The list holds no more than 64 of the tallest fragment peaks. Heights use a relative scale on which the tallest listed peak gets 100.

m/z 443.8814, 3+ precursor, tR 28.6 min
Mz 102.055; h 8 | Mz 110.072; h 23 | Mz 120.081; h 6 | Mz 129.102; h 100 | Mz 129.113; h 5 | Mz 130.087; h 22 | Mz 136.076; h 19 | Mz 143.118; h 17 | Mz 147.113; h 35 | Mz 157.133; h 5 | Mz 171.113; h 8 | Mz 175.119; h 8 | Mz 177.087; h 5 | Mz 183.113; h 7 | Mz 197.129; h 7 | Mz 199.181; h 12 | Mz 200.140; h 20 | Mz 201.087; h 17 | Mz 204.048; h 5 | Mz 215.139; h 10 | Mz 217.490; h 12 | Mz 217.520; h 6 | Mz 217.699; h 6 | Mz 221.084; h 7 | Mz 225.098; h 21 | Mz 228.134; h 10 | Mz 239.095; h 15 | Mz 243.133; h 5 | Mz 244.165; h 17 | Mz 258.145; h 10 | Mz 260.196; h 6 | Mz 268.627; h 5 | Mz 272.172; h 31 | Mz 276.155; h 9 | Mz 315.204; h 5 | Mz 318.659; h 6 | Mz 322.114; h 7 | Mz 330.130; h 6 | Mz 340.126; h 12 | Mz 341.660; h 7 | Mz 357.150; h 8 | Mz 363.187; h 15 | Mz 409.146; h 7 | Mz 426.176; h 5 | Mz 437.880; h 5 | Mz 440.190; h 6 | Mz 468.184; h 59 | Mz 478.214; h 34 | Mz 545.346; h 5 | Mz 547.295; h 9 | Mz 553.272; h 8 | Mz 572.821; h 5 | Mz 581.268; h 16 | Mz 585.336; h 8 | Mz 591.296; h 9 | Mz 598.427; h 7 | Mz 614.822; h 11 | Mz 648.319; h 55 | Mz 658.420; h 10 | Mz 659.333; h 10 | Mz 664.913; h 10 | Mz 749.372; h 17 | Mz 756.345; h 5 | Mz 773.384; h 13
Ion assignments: {"immonium E": 102.055, "immonium H": 110.072, "y(1)-H2O": 129.102, "y(1)-NH3": 130.087, "internal GL-CO": 143.118, "y(1)": 147.113, "internal GL": 171.113, "internal LT-H2O": 197.129, "internal LT": 215.139, "b(2)": 225.098, "y(2)-H2O": 258.145, "y(2)": 276.155, "b(3)-H2O": 322.114, "b(3)": 340.126, "b(6)++": 341.660, "y(3)": 363.187, "precursor-H2O+++": 437.880, "a(4)": 440.190, "b(4)": 468.184, "y(4)": 478.214, "y(10)++": 553.272, "b(5)": 581.268, "y(5)": 591.296, "y(6)": 648.319, "y(7)": 749.372}
Proposed peptides:
  SHDQLTGLDSEK - 99%
Mods: none; Elemental formula: C54H88N16O23; Calculated monoisotopic mass: 1328.6208 Da; Precursor mass error: +1.2 ppm; Share of listed intensity explained: 59%; Backbone bonds with an ion: 10 of 11; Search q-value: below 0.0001; Species: Mus musculus; Precursor neutral mass: 1328.622 Da

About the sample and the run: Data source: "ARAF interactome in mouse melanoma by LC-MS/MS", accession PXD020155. The sample originates from Mus musculus. Sample details: strain: NRAS-mutated mouse melanoma cells; material: cultured melanoma cells; medium: HAM F-12 with 10% fetal bovine serum; extract: anti-ARAF immunoprecipitation, on-bead tryptic digest. Proteins were proteolysed with trypsin. Fragmentation was carried out by HCD, with Q Exactive HF-X as the instrument.